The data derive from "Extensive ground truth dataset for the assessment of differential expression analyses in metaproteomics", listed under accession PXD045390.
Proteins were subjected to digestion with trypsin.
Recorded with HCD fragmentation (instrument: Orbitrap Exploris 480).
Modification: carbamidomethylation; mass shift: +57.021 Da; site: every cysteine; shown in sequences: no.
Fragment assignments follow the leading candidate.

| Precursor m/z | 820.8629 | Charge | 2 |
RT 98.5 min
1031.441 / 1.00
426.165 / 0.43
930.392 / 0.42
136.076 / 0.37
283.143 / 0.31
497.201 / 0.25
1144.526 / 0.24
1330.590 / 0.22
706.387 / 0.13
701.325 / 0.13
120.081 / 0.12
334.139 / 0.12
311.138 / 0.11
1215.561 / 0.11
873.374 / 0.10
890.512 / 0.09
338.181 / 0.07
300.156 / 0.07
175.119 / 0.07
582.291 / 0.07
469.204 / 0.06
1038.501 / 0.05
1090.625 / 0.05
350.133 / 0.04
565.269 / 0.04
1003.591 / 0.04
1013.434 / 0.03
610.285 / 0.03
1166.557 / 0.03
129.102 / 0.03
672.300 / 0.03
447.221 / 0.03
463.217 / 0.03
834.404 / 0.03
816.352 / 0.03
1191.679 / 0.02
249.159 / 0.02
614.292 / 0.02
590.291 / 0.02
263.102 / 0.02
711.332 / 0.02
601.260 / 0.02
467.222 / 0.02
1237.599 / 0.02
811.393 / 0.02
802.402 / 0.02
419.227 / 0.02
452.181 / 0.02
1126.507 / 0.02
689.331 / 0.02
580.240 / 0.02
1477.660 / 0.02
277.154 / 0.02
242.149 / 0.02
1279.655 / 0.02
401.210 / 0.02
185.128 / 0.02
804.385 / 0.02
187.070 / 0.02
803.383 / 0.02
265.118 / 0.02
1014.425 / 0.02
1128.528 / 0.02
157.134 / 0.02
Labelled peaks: 120.08 = imm. F, 136.08 = imm. Y, 157.13 = int AI-CO, 175.12 = y1, 185.13 = int AI, 187.07 = int DA, 263.10 = int FD, 283.14 = a2, 300.16 = int DAI, 311.14 = b2, 334.14 = int FDA, 338.18 = y2, 350.13 = int DSF, 426.17 = b3, 447.22 = int FDAI, 467.22 = y3, 469.20 = a4, 497.20 = b4, 582.29 = a5, 610.29 = b5, 614.29 = y4, 701.33 = y5, 711.33 = b6, 816.35 = y6, 873.37 = y7, 930.39 = y8, 1013.43 = y9-H2O, 1031.44 = y9, 1126.51 = y10-H2O, 1144.53 = y10, 1215.56 = y11, 1330.59 = y12, 1477.66 = y13
Plausible peptides:
1) YFDAITGGDSFEYR (confident, 99%)
Mods: none | Formula: C75H101N17O25 | Mass error: -2.6 ppm | Explained intensity: 83% | Precursor neutral mass: 1639.711 Da
Likely also present: FTSNTSLALPSAIYR, charge 2, m/z 820.94; its peaks: 706.39 = y6, 890.51 = y8, 1003.59 = y9, 1090.63 = y10, 1191.68 = y11